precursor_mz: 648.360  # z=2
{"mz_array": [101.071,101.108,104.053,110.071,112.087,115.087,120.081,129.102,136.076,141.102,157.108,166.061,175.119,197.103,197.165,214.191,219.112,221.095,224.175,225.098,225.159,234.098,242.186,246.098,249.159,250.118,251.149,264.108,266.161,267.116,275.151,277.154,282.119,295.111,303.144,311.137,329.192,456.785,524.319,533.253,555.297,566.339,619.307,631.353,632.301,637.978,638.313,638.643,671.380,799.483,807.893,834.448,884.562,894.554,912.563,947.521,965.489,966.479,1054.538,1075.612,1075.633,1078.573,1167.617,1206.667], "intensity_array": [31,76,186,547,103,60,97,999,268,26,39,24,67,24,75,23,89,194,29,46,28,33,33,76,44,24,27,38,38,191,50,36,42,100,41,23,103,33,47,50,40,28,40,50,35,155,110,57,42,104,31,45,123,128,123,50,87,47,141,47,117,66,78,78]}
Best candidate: KLADRSKIYMA, probability 99%
Modified residues: none
Theoretical neutral mass: 1294.7067 Da
Cleavages seen: 7 of 10
Protein: Sulfhydryl oxidase 1 (QSOX1, O00391)
What each peak is:
Imm-Y	136.076
y2	221.095
Imm-M	104.053
y9	1054.538
b8-H2O	894.554
b8	912.563
a8	884.562
b9	1075.633
b7	799.483
Imm-R-NH3	112.087
y8-H2O	965.489
b10	1206.667
y10	1167.617
a1	101.108
y8-NH3	966.479
b6	671.380
b2	242.186
b8²⁺	456.785
b2-H2O	224.175
b2-NH3	225.159
b5-H2O	566.339
a2	214.191

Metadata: Organism: Homo sapiens. Immunopeptidomics study profiling the HLA class I ligandome (peptides presented by HLA class I) of the colorectal cancer cell line HCT15 carrying beta-2-microglobulin (HCT15/b2m). HLA class I complexes were immunoprecipitated with the W6/32 antibody and the eluted peptides analysed by LC-MS/MS; a single run is deposited. Digestion protocol: none (no protease). MS/MS acquired on Q Exactive.